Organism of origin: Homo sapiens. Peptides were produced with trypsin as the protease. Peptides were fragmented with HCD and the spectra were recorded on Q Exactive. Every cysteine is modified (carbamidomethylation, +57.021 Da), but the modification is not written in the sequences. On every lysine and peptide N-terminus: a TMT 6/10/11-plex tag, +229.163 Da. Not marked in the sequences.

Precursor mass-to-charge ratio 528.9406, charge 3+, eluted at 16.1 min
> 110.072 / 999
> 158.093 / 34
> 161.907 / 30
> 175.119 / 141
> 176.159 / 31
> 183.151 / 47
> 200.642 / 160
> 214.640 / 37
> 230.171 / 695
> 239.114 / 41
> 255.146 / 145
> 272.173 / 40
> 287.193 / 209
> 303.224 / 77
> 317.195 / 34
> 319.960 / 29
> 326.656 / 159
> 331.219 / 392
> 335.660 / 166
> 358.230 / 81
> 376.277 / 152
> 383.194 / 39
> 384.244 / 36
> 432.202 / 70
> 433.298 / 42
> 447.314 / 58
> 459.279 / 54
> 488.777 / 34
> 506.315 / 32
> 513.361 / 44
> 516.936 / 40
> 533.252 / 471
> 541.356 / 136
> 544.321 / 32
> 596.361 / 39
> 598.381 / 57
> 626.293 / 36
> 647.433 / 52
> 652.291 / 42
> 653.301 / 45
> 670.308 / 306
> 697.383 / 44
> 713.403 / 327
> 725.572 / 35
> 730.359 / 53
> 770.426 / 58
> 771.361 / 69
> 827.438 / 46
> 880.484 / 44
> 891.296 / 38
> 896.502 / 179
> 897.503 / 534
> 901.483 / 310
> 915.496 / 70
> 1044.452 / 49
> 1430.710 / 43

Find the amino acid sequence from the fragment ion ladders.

Charge 3+ and m/z 528.9406 put the neutral mass of the precursor at 1583.800 Da.

y-ion ladder, read starting at the C-terminus, from H2O plus a proton (19.018):
y1 175.119: +156.101 = R
y2 272.173: +97.054 = P
y3 432.202: +160.029 = C(+57.02)
y4 533.252: +101.050 = T
y5 670.308: +137.056 = H
y6 771.361: +101.053 = T
y? 1044.452: +273.091 = residues left unassigned
Last y -> MH+ (whole peptide): 540.36 = residues left unassigned

b series, N-terminal residue first, counted from a proton (1.007):
b1 331.219: +330.212 = T with the terminal +229.16
b3 541.356: +210.137 = a mass that would fit L/I + P
b4 598.381: +57.025 = G
b5 713.403: +115.022 = D
b7 915.496: +202.093 = a mass that would fit A + M, or T + T

b 713.403 plus y 771.361 differs from the neutral mass plus two protons by 101.05 = T

So far the sequence reads T<gap 210.137>GDTTHTCPR, with masses in place of the unread parts.

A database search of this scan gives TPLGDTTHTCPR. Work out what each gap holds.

210.137 = PL (calculated 210.137)
The peptide's calculated mass is 1583.793 Da.

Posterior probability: 99%
Identified fragments: y1 (175.119), y2 (272.173), y3 (432.202), y4 (533.252), y5 (670.308), y5 2+ (335.660), y6 (771.361), y9 (1044.452), b1 (331.219), b3 (541.356), b4 (598.381), b5 (713.403), b7 (915.496), y1-NH3 (158.093), y2-NH3 (255.146), y5-H2O (652.291), y5-H2O 2+ (326.656), b7-H2O (897.503), a1 (303.224), a3 (513.361), int(TH) (239.114), int(PLGD) (383.194), H immonium (110.072), intact tag (230.171)